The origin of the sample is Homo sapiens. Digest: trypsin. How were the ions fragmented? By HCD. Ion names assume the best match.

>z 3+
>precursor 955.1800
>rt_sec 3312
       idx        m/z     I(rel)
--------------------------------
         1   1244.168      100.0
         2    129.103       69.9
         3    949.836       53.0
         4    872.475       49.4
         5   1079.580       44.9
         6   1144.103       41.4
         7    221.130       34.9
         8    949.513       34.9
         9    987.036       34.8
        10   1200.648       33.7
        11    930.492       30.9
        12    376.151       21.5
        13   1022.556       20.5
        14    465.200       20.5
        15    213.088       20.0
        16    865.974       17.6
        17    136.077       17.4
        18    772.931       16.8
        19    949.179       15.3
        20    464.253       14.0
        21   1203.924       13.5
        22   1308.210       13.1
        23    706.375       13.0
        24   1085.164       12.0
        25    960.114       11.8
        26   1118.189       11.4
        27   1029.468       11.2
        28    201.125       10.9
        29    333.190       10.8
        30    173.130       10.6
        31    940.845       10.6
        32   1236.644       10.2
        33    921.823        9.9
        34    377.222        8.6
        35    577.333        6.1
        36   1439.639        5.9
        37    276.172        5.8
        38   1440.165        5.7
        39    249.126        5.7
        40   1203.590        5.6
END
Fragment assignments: 1244.17 y22^2+, 872.48 y23^3+, 1079.58 y19^2+, 1144.10 y20^2+, 221.13 a2, 949.51 p-NH3^3+, 987.04 y17^2+, 1200.65 y21^2+, 930.49 y16^2+, 1022.56 y18^2+, 865.97 y15^2+, 772.93 y14^2+, 949.18 p-H2O^3+, 464.25 b4, 1308.21 y23^2+, 706.38 b6, 201.13 int SL, 333.19 y3, 173.13 int SL-CO, 377.22 b3, 577.33 b5, 276.17 int FK, 249.13 b2
Interpretation: TFKSLENAIEWSVKSGQIRNLESAR - probable
Modifications: none
Mass error: +6.8 ppm
Organism: Homo sapiens
Measured neutral mass: 2862.518 Da
Residues whose order the peaks leave open: T1-F2, S12-E22, S23-R25